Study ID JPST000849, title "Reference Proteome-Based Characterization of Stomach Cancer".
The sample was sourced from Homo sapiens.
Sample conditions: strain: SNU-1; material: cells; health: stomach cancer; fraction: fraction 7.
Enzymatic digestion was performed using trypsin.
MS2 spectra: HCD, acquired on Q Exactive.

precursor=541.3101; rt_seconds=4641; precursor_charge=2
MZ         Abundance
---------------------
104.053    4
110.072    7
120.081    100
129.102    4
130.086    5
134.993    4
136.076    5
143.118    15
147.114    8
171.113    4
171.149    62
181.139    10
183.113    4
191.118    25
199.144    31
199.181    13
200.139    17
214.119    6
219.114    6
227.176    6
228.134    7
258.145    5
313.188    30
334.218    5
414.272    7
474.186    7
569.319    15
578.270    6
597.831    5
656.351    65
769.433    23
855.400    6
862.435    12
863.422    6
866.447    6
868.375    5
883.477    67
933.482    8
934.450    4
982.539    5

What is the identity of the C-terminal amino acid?
R = arginine.

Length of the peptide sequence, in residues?
Residue count: 10.

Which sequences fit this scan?
VVNISSMLGR(+6.02) (99%)

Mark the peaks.
y1 = 181.14; y5 = 569.32; y6 = 656.35; y7 = 769.43; y8 = 883.48; y9 = 982.54; b2 = 199.14; b3 = 313.19; y3-NH3 = 334.22; y8-NH3 = 866.45; a2 = 171.15; internal LG-CO = 143.12; internal LG = 171.11; internal NI-CO = 200.14; internal VN = 214.12; internal NI = 228.13; imm. M = 104.05

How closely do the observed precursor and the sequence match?
With a calculated m/z of 541.3101, the error comes to 0.0 ppm.